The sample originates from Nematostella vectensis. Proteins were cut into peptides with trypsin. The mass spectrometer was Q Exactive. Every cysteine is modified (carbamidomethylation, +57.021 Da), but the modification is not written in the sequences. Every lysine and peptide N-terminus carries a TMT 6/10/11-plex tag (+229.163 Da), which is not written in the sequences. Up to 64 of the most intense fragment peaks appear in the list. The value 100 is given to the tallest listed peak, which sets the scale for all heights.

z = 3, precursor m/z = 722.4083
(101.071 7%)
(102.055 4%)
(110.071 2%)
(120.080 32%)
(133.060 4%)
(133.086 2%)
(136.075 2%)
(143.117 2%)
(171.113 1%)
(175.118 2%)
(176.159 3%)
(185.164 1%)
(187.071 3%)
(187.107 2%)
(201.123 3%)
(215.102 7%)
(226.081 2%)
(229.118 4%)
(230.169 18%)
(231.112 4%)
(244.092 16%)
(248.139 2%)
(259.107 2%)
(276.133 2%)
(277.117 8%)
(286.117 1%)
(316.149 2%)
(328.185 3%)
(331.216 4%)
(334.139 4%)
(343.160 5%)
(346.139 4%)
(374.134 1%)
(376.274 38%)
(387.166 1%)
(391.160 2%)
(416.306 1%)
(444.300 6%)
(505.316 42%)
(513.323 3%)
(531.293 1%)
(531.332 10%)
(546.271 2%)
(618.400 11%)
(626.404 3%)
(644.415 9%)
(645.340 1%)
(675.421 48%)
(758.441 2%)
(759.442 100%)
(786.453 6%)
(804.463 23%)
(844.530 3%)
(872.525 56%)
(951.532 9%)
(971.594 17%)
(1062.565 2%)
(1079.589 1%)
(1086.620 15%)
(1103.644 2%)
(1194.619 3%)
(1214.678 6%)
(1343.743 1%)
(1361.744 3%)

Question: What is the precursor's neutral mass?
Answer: 2164.203 Da, calculated as (m/z − 1.00728) × 3.

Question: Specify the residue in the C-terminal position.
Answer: Lysine, K.

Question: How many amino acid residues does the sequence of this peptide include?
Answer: The peptide is 15 residues long.

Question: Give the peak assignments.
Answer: Q immonium = 101.071; E immonium = 102.055; F immonium = 120.080; int GL-CO = 143.117; int GL = 171.113; int EG = 187.071; int VD-CO = 187.107; int LS = 201.123; int VD = 215.102; int LD = 229.118; cleaved tag = 230.169; int DQ = 244.092; int QF-CO = 248.139; int FE-H2O = 259.107; int QF = 276.133; int FE = 277.117; int SLD = 316.149; int DIV = 328.185; b(1) = 331.216; int FEG = 334.139; int VDQ = 343.160; y(1) = 376.274; int DQF = 391.160; a(2) = 416.306; b(2) = 444.300; y(2) = 505.316; b(3)-H2O = 513.323; y(7)-H2O²⁺ = 531.293; b(3) = 531.332; y(3) = 618.400; b(4)-H2O = 626.404; b(4) = 644.415; y(4) = 675.421; b(5) = 759.442; y(5)-H2O = 786.453; y(5) = 804.463; a(6) = 844.530; b(6) = 872.525; y(6) = 951.532; b(7) = 971.594; y(7)-NH3 = 1062.565; y(7) = 1079.589; b(8) = 1086.620; y(8) = 1194.619; b(9) = 1214.678; b(10)-H2O = 1343.743; b(10) = 1361.744

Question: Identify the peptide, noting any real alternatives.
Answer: TLSLDIVDQFEGLEK
Probability: 0.99

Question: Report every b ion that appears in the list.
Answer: b1, b2, b3, b4, b5, b6, b7, b8, b9 and b10.